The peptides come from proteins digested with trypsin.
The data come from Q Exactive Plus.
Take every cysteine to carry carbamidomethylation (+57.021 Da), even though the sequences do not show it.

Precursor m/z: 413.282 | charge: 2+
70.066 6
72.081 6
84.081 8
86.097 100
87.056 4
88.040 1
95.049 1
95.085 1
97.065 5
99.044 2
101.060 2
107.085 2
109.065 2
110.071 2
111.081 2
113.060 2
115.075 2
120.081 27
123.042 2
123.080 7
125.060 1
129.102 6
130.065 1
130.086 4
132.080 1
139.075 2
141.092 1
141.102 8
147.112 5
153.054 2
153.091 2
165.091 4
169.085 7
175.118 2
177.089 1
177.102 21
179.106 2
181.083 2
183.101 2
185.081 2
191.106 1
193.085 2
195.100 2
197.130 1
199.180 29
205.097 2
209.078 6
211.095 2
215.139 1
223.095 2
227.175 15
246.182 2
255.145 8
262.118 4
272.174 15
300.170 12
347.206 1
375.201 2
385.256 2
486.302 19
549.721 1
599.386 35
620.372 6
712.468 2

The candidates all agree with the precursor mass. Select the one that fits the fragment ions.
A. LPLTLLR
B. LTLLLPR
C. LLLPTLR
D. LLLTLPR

D, that is, LLLTLPR. A count of matched b and y ions gives 2 for A, 5 for B, 5 for C and 7 for D.

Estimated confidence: 98%
Fragment annotation:
70.07 → immonium P
86.10 → immonium L/I
175.12 → y1+
199.18 → a2+
215.14 → int(LT)
227.18 → b2+
255.15 → y2-NH3+
272.17 → y2+
385.26 → y3+
486.30 → y4+
599.39 → y5+
712.47 → y6+